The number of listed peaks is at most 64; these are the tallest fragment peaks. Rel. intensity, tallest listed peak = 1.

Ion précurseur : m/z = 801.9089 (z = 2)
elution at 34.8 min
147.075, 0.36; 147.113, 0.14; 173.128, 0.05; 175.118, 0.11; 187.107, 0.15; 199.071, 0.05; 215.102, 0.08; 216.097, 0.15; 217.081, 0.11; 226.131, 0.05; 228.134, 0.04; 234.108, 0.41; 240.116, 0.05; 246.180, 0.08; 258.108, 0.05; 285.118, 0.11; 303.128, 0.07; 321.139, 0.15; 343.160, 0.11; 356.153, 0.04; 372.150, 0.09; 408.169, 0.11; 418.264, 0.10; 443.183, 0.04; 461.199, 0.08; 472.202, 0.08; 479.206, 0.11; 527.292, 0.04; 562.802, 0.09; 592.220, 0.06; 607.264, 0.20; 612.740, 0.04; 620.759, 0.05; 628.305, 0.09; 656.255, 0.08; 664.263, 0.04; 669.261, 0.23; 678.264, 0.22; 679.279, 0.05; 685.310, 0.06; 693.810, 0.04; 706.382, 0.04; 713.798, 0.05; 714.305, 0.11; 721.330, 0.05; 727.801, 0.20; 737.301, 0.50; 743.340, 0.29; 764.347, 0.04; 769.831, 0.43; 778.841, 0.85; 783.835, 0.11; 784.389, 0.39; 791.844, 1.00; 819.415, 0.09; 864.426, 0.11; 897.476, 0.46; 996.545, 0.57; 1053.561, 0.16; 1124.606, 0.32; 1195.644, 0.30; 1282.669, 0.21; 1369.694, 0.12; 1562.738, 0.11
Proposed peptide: KEGNAQGVLVGAASSSQ 99%
Modified residues: none
Formula: C65H111N21O26
Monoisotopic mass: 1601.8009 Da
Error: +1.5 ppm
Matched intensity: 44%
Bond coverage: 10 of 16
From protein: Prefoldin subunit 2 (PFD2, Q9LJ98)
Location: 132-148
Taxon: Arabidopsis thaliana
Order taken from the database: K1-Q6, G7-V8
Identified fragments: 996.545 b10, 897.476 b9, 234.108 y2, 784.389 b8, 147.075 y1, 1124.606 b12, 1195.644 b13, 1282.669 b14, 607.264 y7, 1053.561 b11, 321.139 y3, 216.097 y2-H2O, 1369.694 b15, 479.206 y5, 217.081 y2-NH3, 408.169 y4, 372.150 internal-EGNA, 819.415 y9, 628.305 b6, 562.802 b12 2+, 461.199 y5-H2O, 303.128 y3-H2O, 527.292 b11 2+, 228.134 internal-VGA

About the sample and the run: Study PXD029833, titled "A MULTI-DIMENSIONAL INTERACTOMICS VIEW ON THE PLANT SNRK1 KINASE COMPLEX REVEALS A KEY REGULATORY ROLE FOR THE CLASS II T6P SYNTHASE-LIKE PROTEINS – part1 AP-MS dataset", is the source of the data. Sample organism: Arabidopsis thaliana. The peptides result from digestion with trypsin.